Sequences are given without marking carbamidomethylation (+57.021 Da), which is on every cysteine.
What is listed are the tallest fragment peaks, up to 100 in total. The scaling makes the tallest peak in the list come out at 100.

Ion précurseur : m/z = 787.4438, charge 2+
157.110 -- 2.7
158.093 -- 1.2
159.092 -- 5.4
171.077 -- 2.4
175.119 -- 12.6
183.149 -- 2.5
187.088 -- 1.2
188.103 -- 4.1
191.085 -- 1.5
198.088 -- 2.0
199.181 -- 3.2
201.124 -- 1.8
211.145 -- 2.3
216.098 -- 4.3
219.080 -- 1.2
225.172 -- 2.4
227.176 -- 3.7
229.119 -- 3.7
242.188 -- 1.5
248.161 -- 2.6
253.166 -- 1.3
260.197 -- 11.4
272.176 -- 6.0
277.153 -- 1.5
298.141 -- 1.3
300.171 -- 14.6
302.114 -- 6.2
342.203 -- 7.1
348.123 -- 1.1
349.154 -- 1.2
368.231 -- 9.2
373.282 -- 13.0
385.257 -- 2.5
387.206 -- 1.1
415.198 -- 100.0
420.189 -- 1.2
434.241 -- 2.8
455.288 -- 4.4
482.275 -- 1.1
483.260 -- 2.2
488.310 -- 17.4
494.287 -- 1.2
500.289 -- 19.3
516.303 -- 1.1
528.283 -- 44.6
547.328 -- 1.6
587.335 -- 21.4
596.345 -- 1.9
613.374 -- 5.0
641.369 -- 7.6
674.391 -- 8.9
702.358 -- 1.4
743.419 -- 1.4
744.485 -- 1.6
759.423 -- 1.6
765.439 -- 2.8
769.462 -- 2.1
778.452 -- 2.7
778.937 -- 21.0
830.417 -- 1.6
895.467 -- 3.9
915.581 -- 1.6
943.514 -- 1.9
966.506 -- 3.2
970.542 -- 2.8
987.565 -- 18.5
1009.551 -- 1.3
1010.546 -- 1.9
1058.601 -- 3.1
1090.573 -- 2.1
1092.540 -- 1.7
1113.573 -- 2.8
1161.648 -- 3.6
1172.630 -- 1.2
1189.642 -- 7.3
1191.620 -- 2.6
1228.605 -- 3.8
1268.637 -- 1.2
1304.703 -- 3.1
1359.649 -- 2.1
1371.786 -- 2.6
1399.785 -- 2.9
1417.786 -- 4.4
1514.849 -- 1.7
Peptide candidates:
- RLLTFIQDAMPLR [90%]
Mods: none | Molecular formula: C71H120N20O18S | Calculated monoisotopic mass: 1572.8810 Da | Backbone bonds with an ion: 11 of 12 | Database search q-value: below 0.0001 | Measured neutral mass: 1572.873 Da | Order taken from the database: P11-L12
Explained peaks: 587.34 = y5, 778.94 = precursor-NH3++, 987.57 = b8, 175.12 = y1, 368.23 = y3-NH3, 1189.64 = b10, 613.37 = b5-H2O, 1417.79 = y12, 1161.65 = a10, 1304.70 = y11, 1058.60 = b9, 1399.79 = b12, 970.54 = b8-NH3, 778.45 = precursor-H2O++, 157.11 = y1-H2O, 1191.62 = y10, 1371.79 = a12, 385.26 = y3, 1090.57 = y9, 943.51 = y8, 744.49 = b6, 830.42 = y7, 702.36 = y6, 253.17 = b2-NH3, 158.09 = y1-NH3, 494.29 = b8++, 1172.63 = b10-NH3, 516.30 = y4

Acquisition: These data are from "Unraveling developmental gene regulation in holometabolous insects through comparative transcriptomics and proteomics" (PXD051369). The material is from Bombyx mori. Conditions of this sample: material: whole animal; time: pupa, day 3 post-pupation; stage: pupa. Peptides were generated by digestion with trypsin. Spectra were acquired by HCD fragmentation; the instrument was Orbitrap Exploris 480.